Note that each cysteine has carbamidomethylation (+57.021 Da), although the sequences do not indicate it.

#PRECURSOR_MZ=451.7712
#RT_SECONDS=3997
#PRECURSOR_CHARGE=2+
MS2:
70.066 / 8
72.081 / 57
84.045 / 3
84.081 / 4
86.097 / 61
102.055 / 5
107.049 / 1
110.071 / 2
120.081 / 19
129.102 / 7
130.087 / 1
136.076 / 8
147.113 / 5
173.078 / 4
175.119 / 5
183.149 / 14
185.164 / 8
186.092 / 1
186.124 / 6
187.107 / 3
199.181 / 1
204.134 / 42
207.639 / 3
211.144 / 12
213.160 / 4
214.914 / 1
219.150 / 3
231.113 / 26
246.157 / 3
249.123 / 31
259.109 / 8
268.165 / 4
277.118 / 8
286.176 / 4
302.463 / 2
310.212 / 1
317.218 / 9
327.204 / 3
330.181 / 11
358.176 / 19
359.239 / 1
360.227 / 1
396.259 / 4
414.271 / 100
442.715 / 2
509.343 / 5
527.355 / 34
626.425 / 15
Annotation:
m/z 70.066: imm P
m/z 72.081: imm V
m/z 84.045: imm E-18
m/z 84.081: imm K-17
m/z 86.097: imm L/I
m/z 102.055: a1
m/z 120.081: imm F
m/z 129.102: y1-18
m/z 130.087: y1-17
m/z 147.113: y1
m/z 183.149: int LP-28
m/z 185.164: int VL-28
m/z 186.124: y2-18
m/z 187.107: y2-17
m/z 204.134: y2
m/z 207.639: y4^2+
m/z 211.144: int LP
m/z 213.160: int VL
m/z 249.123: a2
m/z 259.109: b2-18
m/z 268.165: int PIG
m/z 277.118: b2
m/z 310.212: int VLP
m/z 317.218: y3
m/z 358.176: b3-18
m/z 360.227: int FVL
m/z 396.259: y4-18
m/z 414.271: y4
m/z 527.355: y5
m/z 626.425: y6
Sequences that fit:
1) EFVLPIGK [0.99]
PTMs: none
Formula: C44H71N9O11
Stretches of unproven order: E1-F2

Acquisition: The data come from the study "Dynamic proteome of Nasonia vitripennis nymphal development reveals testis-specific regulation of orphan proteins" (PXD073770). Taxon: Nasonia vitripennis. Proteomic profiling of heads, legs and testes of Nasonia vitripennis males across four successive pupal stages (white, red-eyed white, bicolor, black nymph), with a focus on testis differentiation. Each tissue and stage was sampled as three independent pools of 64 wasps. The proteins underwent trypsin digestion. Mass spectrometer: Q Exactive HF.